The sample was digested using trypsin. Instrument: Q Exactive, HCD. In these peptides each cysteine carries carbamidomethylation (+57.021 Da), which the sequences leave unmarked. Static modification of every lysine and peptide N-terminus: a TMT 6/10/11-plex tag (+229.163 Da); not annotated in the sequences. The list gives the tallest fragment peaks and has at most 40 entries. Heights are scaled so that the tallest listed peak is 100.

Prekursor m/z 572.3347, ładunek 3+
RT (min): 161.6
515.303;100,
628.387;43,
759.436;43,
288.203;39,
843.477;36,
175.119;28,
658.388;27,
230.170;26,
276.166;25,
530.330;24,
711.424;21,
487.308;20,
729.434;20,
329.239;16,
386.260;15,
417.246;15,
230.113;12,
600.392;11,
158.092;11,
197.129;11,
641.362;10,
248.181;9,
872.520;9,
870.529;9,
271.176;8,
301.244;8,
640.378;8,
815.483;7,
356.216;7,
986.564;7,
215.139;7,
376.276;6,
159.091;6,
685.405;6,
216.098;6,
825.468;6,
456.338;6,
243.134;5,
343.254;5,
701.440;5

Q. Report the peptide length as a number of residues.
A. 13 residues in total.

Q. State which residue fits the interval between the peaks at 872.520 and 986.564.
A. The residue mass of asparagine (N) is 114.043, which matches the gap of 114.044.

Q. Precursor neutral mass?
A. Result 1713.982 Da; calc: (m/z − 1.00728) × 3.

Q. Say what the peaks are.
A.
mz,ion
158.092,y1-NH3
175.119,y1
197.129,internal LT-H2O
215.139,internal LT
216.098,internal TN
230.113,internal TQ
230.170,cleaved tag
243.134,internal EL
271.176,y2-NH3
288.203,y2
301.244,a1
329.239,b1
356.216,internal IEL
386.260,b2
417.246,y3
487.308,a3
515.303,b3
530.330,y4
600.392,a4
628.387,b4
640.378,y5-H2O
641.362,y5-NH3
658.388,y5
701.440,a5
711.424,b5-H2O
729.434,b5
759.436,y6
815.483,a6
825.468,b6-H2O
843.477,b6
872.520,y7
986.564,y8

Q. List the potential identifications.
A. VGELTNLTQIELR
Probability: 0.99